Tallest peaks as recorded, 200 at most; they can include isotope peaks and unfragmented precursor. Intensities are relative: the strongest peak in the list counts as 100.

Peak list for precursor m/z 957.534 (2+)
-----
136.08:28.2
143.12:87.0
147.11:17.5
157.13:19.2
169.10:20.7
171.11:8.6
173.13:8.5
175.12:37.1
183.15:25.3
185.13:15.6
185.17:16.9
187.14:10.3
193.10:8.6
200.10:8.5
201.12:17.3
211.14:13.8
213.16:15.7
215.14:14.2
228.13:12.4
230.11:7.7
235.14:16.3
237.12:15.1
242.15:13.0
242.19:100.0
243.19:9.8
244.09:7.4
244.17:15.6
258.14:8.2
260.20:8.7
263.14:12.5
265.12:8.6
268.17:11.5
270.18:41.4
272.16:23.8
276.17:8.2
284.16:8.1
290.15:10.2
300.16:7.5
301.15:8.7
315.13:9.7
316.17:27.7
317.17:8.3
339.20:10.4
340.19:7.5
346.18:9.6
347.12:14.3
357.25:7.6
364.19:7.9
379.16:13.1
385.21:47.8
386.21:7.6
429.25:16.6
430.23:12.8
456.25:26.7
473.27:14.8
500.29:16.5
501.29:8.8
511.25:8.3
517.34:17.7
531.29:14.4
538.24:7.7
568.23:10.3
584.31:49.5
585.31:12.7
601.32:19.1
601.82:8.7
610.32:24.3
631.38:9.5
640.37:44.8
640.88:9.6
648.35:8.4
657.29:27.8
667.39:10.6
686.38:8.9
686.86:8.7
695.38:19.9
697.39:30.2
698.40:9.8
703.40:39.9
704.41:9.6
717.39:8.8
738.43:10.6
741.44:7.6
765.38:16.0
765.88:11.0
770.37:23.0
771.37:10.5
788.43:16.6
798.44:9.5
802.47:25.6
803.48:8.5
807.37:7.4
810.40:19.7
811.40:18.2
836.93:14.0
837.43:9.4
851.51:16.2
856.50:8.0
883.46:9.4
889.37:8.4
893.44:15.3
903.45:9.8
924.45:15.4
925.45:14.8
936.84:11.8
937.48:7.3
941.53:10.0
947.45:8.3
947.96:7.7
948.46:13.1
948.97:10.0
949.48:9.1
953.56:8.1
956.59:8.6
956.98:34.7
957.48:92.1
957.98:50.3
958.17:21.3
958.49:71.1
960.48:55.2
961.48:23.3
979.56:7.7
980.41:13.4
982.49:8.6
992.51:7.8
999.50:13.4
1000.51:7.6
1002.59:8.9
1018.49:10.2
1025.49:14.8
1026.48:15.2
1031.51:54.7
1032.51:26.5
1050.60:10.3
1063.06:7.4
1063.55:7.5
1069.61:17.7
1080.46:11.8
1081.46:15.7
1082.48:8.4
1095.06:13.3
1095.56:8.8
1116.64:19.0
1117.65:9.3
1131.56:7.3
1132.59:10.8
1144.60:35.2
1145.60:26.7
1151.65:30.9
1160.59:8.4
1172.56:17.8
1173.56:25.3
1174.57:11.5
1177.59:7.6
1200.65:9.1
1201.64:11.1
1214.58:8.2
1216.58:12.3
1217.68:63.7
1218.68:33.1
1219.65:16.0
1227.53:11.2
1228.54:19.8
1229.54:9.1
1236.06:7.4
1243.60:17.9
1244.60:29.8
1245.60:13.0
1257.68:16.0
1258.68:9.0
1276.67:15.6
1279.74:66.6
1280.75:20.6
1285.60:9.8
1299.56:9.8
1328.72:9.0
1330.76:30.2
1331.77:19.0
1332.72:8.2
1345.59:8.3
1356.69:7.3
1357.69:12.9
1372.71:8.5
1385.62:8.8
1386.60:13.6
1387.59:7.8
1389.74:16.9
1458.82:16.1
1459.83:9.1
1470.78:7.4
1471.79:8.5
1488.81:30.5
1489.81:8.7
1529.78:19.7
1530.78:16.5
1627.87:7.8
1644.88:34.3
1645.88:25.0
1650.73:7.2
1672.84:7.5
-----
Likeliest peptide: [Carbamidomethyl]-LVDAQITNSIVGEGSILK
Estimated probability: 75%
Could also be: something else, 25%
Peaks accounted for: 242.19 -> a2 | 143.12 -> a1 | 1217.68 -> y12 | 584.31 -> b5 | 385.21 -> b3 | 270.18 -> b2 | 703.40 -> y7 | 1644.88 -> y16 | 1218.68 -> y12 isotope | 1330.76 -> y13 | 697.39 -> b6 | 456.25 -> b4 | 802.47 -> y8 | 1645.88 -> y16 isotope | 1116.64 -> y11 | 1331.77 -> y13 isotope | 517.34 -> y5 | 147.11 -> y1 | 1458.82 -> y14 | 585.31 -> b5 isotope | 243.19 -> a2 isotope | 698.40 -> b6 isotope | 315.13 -> internal DAQ | 704.41 -> y7 isotope | 798.44 -> b7 | 1117.65 -> y11 isotope | 1459.83 -> y14 isotope | 1200.65 -> y12-NH3 | 1002.59 -> y10 | 686.38 -> y7-NH3 | 260.20 -> y2 | 171.11 -> b1 | 982.49 -> b9-NH3 | 803.48 -> y8 isotope | 258.14 -> internal GSI | 1627.87 -> y16-NH3 | 386.21 -> b3 isotope | 244.09 -> internal GEG

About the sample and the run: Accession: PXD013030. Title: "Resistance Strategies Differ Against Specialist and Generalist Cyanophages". Conditions of this sample: organism: Synechococcus; treatment: cyanophage infection. The protease here was trypsin. MS/MS on Q Exactive, fragmentation by HCD.